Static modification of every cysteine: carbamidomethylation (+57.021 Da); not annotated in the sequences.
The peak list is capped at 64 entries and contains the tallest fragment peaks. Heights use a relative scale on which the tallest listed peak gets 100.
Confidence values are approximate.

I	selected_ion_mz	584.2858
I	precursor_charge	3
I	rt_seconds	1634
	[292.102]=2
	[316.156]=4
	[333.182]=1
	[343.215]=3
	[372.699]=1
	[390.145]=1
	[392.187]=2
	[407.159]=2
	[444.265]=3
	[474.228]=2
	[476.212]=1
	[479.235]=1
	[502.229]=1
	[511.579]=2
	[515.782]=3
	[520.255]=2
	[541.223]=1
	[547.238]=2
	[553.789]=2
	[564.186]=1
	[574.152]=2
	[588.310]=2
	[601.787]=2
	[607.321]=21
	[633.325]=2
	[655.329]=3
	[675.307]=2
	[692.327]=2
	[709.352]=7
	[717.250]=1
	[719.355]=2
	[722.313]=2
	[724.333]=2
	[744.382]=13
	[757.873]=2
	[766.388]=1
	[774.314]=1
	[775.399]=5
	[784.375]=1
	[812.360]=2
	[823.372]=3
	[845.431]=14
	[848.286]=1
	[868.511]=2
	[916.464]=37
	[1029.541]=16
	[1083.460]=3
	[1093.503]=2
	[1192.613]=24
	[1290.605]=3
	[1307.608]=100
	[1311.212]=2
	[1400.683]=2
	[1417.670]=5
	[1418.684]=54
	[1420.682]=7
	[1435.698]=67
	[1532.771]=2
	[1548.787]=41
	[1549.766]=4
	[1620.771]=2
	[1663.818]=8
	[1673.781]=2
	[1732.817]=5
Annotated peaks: 1307.608 = b11+; 1435.698 = y12+; 1418.684 = y12-NH3+; 1548.787 = y13+; 916.464 = y8+; 1192.613 = y10+; 607.321 = y5+; 1029.541 = y9+; 845.431 = y7+; 744.382 = y6+; 1663.818 = y14+; 709.352 = y12-H2O++; 1417.670 = y12-H2O+; 316.156 = b3+; 444.265 = y4+; 1290.605 = y11-NH3+; 343.215 = y3+; 588.310 = y10-NH3++; 722.313 = b6+; 392.187 = int DYI; 407.159 = int QDY; 766.388 = y13-NH3++; 541.223 = b5-H2O+; 372.699 = y6++
Sequence: SDLQDYIATHYTAPR (near certain)
Calculated mass: 1749.8322 Da
Residues whose order the peaks leave open: Q4-D5, A13-R15

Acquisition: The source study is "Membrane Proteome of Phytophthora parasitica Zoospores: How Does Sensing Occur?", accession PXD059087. The sample derives from Phytophthora nicotianae. Experimental condition: material: zoospore flagella membrane fraction; time: zoospore stage; medium: V8 liquid medium, then 2% water agar for 7 days, zoospores released in water; extract: membrane-enriched (Mem-PER), SDS-PAGE gel band in-gel tryptic digest. The protease used was trypsin. Instrument for these spectra: timsTOF Pro.